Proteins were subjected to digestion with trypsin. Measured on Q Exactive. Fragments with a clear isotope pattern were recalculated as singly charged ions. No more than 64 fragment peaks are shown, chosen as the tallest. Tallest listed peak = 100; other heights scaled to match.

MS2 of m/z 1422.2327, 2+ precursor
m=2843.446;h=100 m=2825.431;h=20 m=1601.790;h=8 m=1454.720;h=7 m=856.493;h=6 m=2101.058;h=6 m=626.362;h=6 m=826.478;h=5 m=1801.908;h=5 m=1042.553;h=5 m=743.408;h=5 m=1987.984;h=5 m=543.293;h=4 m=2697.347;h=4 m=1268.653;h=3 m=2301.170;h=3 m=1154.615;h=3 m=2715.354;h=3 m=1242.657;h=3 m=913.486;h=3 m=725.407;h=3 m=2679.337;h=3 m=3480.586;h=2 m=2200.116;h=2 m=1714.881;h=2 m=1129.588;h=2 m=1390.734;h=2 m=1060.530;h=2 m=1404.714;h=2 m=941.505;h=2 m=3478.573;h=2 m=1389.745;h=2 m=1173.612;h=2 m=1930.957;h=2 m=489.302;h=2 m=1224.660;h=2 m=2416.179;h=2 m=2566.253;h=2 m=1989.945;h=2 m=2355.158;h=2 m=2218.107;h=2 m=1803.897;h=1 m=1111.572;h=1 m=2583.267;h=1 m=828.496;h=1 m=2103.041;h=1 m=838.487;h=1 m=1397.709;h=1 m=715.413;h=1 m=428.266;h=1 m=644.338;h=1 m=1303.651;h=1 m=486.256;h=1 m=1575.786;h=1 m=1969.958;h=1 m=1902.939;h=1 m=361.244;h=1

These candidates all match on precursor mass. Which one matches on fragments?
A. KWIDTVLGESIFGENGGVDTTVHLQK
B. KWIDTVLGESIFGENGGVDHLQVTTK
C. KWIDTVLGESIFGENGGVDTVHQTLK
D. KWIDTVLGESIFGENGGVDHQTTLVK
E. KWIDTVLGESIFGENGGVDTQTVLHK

The answer is C.

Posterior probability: 99%
Ions assigned:
2843.45: prec
1601.79: y15
1454.72: y14
856.49: b7
2101.06: y20
626.36: y5
826.48: y7
1801.91: y17
1042.55: b9
743.41: b6
1987.98: y19
543.29: b4
2697.35: b25
1268.65: y12
2301.17: y22
1154.62: y11
2715.35: y25
1242.66: b11
725.41: b6-18
2679.34: b25-18
2200.12: y21
1714.88: y16
1129.59: b10
941.51: y8
1389.75: b12
1930.96: y18
489.30: y4
1224.66: b11-18
2416.18: y23
2566.25: b24-18
2355.16: b22
2218.11: b21
1803.90: b17
1111.57: b10-18
828.50: a7
838.49: b7-18
1397.71: y13
715.41: a6
428.27: b3
644.34: b5
1575.79: b14
1969.96: y19-18
1902.94: b18
361.24: y3